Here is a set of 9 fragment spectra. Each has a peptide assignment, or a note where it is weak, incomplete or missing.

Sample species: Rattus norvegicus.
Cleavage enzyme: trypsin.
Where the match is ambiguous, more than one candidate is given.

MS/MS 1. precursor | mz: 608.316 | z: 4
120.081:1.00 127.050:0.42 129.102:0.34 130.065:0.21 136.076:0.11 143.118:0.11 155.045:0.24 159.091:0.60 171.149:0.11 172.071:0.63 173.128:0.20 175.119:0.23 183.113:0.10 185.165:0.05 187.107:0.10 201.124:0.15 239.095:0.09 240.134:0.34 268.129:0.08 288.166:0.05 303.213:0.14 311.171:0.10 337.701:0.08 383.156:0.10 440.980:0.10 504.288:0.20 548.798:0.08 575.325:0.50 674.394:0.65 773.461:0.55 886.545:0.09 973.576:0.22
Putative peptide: GNLDVDKLN(-17.03)GDWFSIVVASNKR
Confidence: outside chance
Competing matches: GN(-17.03)LDVDKLNGDWFSIVVASNKR (outside chance)
Precursor neutral mass: 2429.235 Da
Marked peaks (top candidate): 175.119 [y1], 303.213 [y2], 504.288 [y4], 575.325 [y5], 288.166 [y5++], 674.394 [y6], 337.701 [y6++], 773.461 [y7], 886.545 [y8], 973.576 [y9], 172.071 [b2], 155.045 [b2-NH3], 268.129 [b3-NH3], 383.156 [b4-NH3], 173.128 [internal-SI-CO], 183.113 [internal-SI-H2O], 201.124 [internal-SI], 120.081 [imm. F], 159.091 [imm. W]

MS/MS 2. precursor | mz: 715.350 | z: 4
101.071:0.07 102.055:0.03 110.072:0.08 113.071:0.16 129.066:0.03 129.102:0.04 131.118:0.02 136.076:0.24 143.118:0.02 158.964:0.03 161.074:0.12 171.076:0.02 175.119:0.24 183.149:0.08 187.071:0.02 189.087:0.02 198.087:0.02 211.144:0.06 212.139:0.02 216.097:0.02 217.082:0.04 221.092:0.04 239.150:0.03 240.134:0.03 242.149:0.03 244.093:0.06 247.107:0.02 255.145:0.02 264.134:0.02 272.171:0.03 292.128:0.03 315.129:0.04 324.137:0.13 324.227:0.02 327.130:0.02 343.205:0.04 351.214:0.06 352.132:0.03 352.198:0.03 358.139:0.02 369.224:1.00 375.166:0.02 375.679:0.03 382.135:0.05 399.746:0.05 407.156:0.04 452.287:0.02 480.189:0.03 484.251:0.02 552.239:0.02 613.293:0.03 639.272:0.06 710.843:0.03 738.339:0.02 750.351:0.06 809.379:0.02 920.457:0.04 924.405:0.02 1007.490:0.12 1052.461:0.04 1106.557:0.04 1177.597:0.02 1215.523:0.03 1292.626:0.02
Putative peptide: (+57.02)-MYQKPIIQSEYGADAVSGLHEDPPR
Confidence: favoured
Competing matches: none
Precursor neutral mass: 2857.371 Da
Marked peaks: 175.119 [y1], 272.171 [y2], 369.224 [y3], 484.251 [y4], 613.293 [y5], 750.351 [y6], 375.679 [y6++], 920.457 [y8], 1007.490 [y9], 1106.557 [y10], 1177.597 [y11], 1292.626 [y12], 710.843 [y14++], 352.132 [b2], 480.189 [b3], 255.145 [y2-NH3], 351.214 [y3-H2O], 352.198 [y3-NH3], 161.074 [a1], 324.137 [a2], 129.066 [internal-GA], 183.149 [internal-PI-CO], 187.071 [internal-AD], 189.087 [internal-SE-CO], 198.087 [internal-QS-H2O], 211.144 [internal-PI], 216.097 [internal-QS], 217.082 [internal-SE], 221.092 [internal-YG], 242.149 [internal-IQ], 244.093 [internal-GAD], 264.134 [internal-YQ-CO], 292.128 [internal-YQ], 315.129 [internal-GADA], 324.227 [internal-PII], 382.135 [internal-HED], 407.156 [internal-YGAD], 452.287 [internal-PIIQ], 101.071 [imm. Q], 102.055 [imm. E], 110.072 [imm. H], 136.076 [imm. Y]

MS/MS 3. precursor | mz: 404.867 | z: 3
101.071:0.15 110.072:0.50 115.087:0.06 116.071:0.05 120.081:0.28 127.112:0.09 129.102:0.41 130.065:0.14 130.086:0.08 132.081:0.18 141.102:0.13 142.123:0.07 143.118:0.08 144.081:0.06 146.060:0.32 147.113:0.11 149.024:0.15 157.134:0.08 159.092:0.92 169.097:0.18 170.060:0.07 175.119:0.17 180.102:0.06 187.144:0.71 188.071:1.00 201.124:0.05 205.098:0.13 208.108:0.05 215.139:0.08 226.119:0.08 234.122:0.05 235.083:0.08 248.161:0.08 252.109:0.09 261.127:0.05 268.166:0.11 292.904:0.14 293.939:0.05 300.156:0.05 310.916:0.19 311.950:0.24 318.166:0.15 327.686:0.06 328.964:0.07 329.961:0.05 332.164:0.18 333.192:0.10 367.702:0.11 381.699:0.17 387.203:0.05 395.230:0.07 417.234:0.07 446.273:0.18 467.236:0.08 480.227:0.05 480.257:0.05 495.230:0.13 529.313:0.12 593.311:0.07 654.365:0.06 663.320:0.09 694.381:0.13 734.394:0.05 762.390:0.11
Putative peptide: DKNHPAVVM(+15.99)W
Confidence: uncertain
Competing matches: none
Precursor neutral mass: 1211.579 Da
Marked peaks: 205.098 [y1], 495.230 [b4], 663.320 [b6], 332.164 [b6++], 762.390 [b7], 381.699 [b7++], 387.203 [y3-CH4SO], 654.365 [y6-CH4SO], 226.119 [b2-H2O], 467.236 [a4], 734.394 [a7], 268.166 [internal-PAV], 110.072 [imm. H], 159.092 [imm. W]

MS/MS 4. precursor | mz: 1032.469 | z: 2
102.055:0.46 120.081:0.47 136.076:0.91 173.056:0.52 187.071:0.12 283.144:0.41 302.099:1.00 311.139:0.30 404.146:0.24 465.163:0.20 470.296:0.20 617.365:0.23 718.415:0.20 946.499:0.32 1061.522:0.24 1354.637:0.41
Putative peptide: DGEYFVEYDGGNTFN(-17.03)ILK
Confidence: uncertain
Competing matches: none
Precursor neutral mass: 2062.923 Da
Marked peaks: 470.296 [y4], 617.365 [y5], 718.415 [y6], 946.499 [y9], 1061.522 [y10], 173.056 [b2], 302.099 [b3], 465.163 [b4], 187.071 [internal-GE], 283.144 [internal-YF-CO], 311.139 [internal-YF], 102.055 [imm. E], 120.081 [imm. F], 136.076 [imm. Y]

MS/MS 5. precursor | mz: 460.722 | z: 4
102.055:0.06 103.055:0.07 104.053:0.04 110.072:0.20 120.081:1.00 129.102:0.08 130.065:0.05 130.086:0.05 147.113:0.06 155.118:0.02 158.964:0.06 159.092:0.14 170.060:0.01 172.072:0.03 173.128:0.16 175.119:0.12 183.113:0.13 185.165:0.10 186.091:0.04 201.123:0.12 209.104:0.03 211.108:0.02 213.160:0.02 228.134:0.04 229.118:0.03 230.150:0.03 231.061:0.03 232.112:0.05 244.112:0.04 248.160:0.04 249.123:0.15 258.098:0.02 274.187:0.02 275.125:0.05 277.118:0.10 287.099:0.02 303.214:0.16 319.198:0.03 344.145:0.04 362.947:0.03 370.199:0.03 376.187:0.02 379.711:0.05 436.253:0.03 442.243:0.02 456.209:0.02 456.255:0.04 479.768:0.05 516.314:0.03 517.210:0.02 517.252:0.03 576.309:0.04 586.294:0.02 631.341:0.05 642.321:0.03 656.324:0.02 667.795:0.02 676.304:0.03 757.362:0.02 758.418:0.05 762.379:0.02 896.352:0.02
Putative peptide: FEVIDDLNHWDHATK
Confidence: secure
Competing matches: none
Modifications: none | Elemental formula: C83H118N22O26 | From protein: Aspartic peptidase, retroviral-like 1 (Asprv1, A0ABK0L4Q6) | Precursor neutral mass: 1838.859 Da
Marked peaks: 147.113 [y1], 248.160 [y2], 319.198 [y3], 456.255 [y4], 757.362 [y6], 676.304 [y11++], 277.118 [b2], 376.187 [b3], 129.102 [y1-H2O], 130.086 [y1-NH3], 230.150 [y2-H2O], 667.795 [y11-NH3++], 249.123 [a2], 185.165 [internal-VI-CO], 201.123 [internal-EV-CO], 209.104 [internal-HA], 211.108 [internal-EV-H2O], 213.160 [internal-VI], 228.134 [internal-LN], 229.118 [internal-EV], 231.061 [internal-DD], 344.145 [internal-IDD], 102.055 [imm. E], 110.072 [imm. H], 120.081 [imm. F], 159.092 [imm. W]

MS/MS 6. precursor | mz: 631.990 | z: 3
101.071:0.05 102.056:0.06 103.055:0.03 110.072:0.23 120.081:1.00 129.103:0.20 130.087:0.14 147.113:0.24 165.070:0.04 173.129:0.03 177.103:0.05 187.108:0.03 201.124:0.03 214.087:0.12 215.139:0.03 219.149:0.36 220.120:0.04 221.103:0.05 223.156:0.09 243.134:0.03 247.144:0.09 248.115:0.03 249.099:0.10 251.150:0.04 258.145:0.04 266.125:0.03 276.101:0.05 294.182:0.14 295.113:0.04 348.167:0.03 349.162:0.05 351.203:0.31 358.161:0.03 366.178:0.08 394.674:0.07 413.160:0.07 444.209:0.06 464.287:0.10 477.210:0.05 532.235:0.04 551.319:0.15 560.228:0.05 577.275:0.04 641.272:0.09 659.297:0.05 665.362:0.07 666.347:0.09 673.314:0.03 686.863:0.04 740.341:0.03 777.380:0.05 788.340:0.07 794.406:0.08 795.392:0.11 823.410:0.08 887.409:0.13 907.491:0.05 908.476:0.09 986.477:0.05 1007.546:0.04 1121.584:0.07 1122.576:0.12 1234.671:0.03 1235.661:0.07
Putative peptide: VFM(+15.99)QHIDVLEN(+0.98)SLGFK
Confidence: probable
Competing matches: none
Modifications: oxidation on M3 and deamidation on N11 | Elemental formula: C86H132N20O26S | Precursor neutral mass: 1892.948 Da
Marked peaks: 147.113 [y1], 294.182 [y2], 351.203 [y3], 464.287 [y4], 551.319 [y5], 666.347 [y6], 795.392 [y7], 908.476 [y8], 1007.546 [y9], 1122.576 [y10], 1235.661 [y11], 686.863 [y12++], 247.144 [b2], 659.297 [b5], 887.409 [b7], 444.209 [b7++], 986.477 [b8], 129.103 [y1-H2O], 130.087 [y1-NH3], 777.380 [y7-H2O], 823.410 [b7-CH4SO], 219.149 [a2], 173.129 [internal-SL-CO], 201.124 [internal-SL], 215.139 [internal-LE-CO], 223.156 [internal-HI-CO], 243.134 [internal-LE], 251.150 [internal-HI], 258.145 [internal-SLG], 266.125 [internal-QH], 276.101 [internal-M(+15.99)Q], 295.113 [internal-FM(+15.99)], 358.161 [internal-LEN(+0.98)], 366.178 [internal-HID], 413.160 [internal-M(+15.99)QH], 560.228 [internal-FM(+15.99)QH], 101.071 [imm. Q], 102.056 [imm. E], 110.072 [imm. H], 120.081 [imm. F]

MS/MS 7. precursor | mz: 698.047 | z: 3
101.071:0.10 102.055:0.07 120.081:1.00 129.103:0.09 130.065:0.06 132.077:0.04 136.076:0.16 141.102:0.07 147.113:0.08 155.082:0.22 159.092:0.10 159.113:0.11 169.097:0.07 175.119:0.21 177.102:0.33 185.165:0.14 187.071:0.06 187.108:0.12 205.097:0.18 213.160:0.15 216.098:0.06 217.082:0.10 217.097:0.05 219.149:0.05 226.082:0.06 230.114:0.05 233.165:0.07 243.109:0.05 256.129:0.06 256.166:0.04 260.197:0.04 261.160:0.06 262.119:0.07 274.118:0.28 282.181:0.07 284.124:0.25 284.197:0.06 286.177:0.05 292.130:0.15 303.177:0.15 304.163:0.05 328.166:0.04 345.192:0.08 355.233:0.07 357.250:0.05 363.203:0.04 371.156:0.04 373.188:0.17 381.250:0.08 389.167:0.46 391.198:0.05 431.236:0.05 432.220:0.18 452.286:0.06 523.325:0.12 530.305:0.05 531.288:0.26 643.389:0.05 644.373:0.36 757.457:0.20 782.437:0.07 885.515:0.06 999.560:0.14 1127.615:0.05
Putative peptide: GFSVVLFNTQNQLLVQ(+0.98)QR
Confidence: favoured
Competing matches: GFSVVLFNTQNQLLVQQ(+0.98)R (outside chance)
Precursor neutral mass: 2091.119 Da
Marked peaks (top candidate): 175.119 [y1], 303.177 [y2], 432.220 [y3], 531.288 [y4], 644.373 [y5], 757.457 [y6], 885.515 [y7], 999.560 [y8], 1127.615 [y9], 205.097 [b2], 292.130 [b3], 391.198 [b4], 274.118 [b3-H2O], 373.188 [b4-H2O], 177.102 [a2], 363.203 [a4], 159.113 [internal-SV-CO], 169.097 [internal-SV-H2O], 185.165 [internal-VL-CO], 187.108 [internal-SV], 213.160 [internal-VL], 216.098 [internal-NT], 230.114 [internal-TQ], 233.165 [internal-LF-CO], 243.109 [internal-QN], 261.160 [internal-LF], 262.119 [internal-FN], 286.177 [internal-SVV], 355.233 [internal-QLL], 101.071 [imm. Q], 120.081 [imm. F]

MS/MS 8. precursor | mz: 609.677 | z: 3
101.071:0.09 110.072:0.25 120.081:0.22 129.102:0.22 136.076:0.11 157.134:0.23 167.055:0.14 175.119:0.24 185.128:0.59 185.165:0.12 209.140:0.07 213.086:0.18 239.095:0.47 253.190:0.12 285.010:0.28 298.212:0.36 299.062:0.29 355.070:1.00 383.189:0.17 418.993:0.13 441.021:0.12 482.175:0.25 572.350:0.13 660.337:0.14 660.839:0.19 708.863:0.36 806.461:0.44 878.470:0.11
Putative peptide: LALLPPDATEPHGQLVR
Confidence: probable
Competing matches: none
Modifications: none | Elemental formula: C82H135N23O24 | From protein: Carbonyl reductase [NADPH] 3 (Cbr3, B2GV72) | Precursor neutral mass: 1826.009 Da | Peptide ends: one end was not made by the enzyme
Marked peaks: 175.119 [y1], 572.350 [y5], 806.461 [y7], 660.337 [y12++], 708.863 [y13++], 185.128 [b2], 298.212 [b3], 157.134 [a2], 101.071 [imm. Q], 110.072 [imm. H], 660.839 [y12++ isotope]

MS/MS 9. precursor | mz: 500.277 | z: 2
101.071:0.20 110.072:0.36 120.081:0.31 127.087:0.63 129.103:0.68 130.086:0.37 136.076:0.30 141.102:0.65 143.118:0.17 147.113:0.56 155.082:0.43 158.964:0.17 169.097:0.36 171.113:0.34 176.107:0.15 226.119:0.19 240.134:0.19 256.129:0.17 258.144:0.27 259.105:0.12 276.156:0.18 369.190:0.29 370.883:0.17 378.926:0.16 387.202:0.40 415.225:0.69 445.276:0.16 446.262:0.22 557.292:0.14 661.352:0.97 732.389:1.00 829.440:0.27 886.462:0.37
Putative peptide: IGPASQGLQ(+0.98)K
Confidence: secure
Competing matches: none
Modifications: deamidation on Q9 | Elemental formula: C43H74N12O15 | From protein: Carbonic anhydrase 2 (Ca2, P27139) | Precursor neutral mass: 998.539 Da
Marked peaks: 147.113 [y1], 276.156 [y2], 446.262 [y4], 661.352 [y6], 732.389 [y7], 829.440 [y8], 415.225 [y8++], 886.462 [y9], 171.113 [b2], 129.103 [y1-H2O], 130.086 [y1-NH3], 258.144 [y2-H2O], 557.292 [y5-NH3], 143.118 [a2], 127.087 [internal-GP-CO], 141.102 [internal-PA-CO], 155.082 [internal-GP], 169.097 [internal-PA], 226.119 [internal-GPA], 256.129 [internal-PAS], 101.071 [imm. Q]